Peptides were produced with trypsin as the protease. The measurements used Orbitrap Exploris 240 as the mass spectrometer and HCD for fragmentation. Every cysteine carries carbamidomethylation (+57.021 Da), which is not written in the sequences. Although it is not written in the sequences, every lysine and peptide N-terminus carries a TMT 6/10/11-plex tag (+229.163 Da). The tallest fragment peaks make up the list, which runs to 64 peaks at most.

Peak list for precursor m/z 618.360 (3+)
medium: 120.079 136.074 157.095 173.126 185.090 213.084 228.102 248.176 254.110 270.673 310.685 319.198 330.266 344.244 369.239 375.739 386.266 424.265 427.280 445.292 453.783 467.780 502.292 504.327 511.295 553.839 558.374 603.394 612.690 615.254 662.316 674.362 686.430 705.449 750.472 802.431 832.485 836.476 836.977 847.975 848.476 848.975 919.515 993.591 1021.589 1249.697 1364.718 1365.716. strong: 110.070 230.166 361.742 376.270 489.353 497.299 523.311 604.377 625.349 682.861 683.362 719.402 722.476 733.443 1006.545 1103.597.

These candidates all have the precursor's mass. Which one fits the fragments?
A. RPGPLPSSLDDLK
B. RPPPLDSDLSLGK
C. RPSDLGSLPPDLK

Pick A, RPGPLPSSLDDLK.

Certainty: confident, 99%
Fragment matches: {"internal PS-CO": 157.095, "internal PS": 185.090, "intact tag": 230.166, "b3++": 270.673, "b4-NH3++": 310.685, "b4++": 319.198, "b5++": 375.739, "y1": 376.270, "b1": 386.266, "b6++": 424.265, "b7++": 467.780, "y2": 489.353, "b8-H2O++": 502.292, "b8++": 511.295, "b3-NH3": 523.311, "y3": 604.377, "p-NH3+++": 612.690, "internal PSSLDD": 615.254, "b10++": 625.349, "b11++": 682.861, "b11++ isotope": 683.362, "y4": 719.402, "a5": 722.476, "b5-NH3": 733.443, "b5": 750.472, "y5": 832.485, "y6": 919.515, "a8": 993.591, "y7": 1006.545, "b8": 1021.589, "y8": 1103.597, "b10": 1249.697, "b11": 1364.718, "b11 isotope": 1365.716}